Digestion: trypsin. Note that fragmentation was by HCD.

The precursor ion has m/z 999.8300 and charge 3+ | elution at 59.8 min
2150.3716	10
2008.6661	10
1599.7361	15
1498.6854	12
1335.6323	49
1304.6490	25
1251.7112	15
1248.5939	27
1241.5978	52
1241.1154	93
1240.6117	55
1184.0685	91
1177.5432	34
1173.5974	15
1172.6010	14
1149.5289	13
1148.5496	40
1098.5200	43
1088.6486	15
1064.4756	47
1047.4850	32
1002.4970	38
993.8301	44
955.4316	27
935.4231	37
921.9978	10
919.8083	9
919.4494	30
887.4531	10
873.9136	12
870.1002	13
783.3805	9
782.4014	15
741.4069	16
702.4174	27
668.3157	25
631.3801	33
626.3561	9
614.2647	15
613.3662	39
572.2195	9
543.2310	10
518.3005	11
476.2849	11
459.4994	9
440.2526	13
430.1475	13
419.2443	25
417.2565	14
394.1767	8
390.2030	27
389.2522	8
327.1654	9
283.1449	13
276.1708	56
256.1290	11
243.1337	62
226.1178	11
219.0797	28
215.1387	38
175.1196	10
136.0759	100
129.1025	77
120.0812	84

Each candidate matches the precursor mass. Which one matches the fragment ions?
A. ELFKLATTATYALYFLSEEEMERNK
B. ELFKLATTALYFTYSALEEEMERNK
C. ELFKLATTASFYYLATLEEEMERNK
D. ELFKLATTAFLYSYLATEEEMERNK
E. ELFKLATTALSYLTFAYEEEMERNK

Candidate B: ELFKLATTALYFTYSALEEEMERNK. Matched b and y ion counts: 13 for A, 24 for B, 14 for C, 14 for D and 16 for E.

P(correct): 99%
Fragment matches: 120.08 (imm F); 129.10 (y1-H2O); 136.08 (imm Y); 215.14 (a2); 243.13 (b2); 276.17 (int FK); 390.20 (b3); 417.26 (y3); 518.30 (b4); 613.37 (b5-H2O); 626.36 (b11^2); 631.38 (b5); 668.32 (y11^2); 702.42 (b6); 741.41 (b13-H2O^2); 870.10 (y22^3); 873.91 (y14^2); 935.42 (y7); 955.43 (y15^2); 993.83 (prec-H2O^3); 1047.49 (y17^2); 1064.48 (y8); 1088.65 (b10); 1148.55 (y19^2); 1177.54 (y9); 1184.07 (y20^2); 1240.61 (y21^2); 1241.12 (y21^2 M+1); 1248.59 (y10); 1251.71 (b11); 1304.65 (y22^2); 1335.63 (y11); 1498.69 (y12); 1599.74 (y13)